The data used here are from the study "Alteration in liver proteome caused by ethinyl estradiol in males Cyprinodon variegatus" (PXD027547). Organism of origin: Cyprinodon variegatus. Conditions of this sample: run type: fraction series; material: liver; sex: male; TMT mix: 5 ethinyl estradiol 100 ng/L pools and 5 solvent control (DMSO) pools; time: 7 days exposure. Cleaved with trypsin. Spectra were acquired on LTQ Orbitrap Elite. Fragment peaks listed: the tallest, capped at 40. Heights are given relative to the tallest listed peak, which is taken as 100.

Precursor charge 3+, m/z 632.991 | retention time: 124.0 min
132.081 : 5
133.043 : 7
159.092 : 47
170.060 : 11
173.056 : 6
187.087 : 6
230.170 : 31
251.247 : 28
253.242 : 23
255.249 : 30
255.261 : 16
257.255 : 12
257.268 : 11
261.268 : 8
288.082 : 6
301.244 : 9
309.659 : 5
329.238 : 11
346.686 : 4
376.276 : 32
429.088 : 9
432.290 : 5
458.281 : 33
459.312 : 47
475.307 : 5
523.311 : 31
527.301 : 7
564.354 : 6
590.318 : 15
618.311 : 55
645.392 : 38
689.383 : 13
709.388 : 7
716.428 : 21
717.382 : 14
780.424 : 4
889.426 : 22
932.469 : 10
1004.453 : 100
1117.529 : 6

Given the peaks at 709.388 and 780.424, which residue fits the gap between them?
It works out to 71.036, which fits alanine (A) (residue mass 71.037).

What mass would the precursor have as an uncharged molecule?
1895.951 Da, found by subtracting 1.00728 from the m/z and multiplying the difference by 3.

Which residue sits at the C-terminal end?
Lysine (K)

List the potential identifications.
[+229.1629]-VEC[+57.0215]VGDDIAWM[+15.9949]K[+229.1629]
Assignment confidence: 0.99

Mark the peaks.
133.043: imm C(cam), 159.092: imm W, 173.056: GD internal, 230.170: whole tag, 288.082: GDD internal, 301.244: a1, 329.238: b1, 346.686: y3-NH3++, 376.276: y1, 458.281: b2, 459.312: y2-CH4SO, 523.311: y2, 590.318: a3, 618.311: b3, 645.392: y3-CH4SO, 689.383: a4, 709.388: y3, 716.428: y4-CH4SO, 717.382: b4, 780.424: y4, 889.426: b6, 1004.453: b7, 1117.529: b8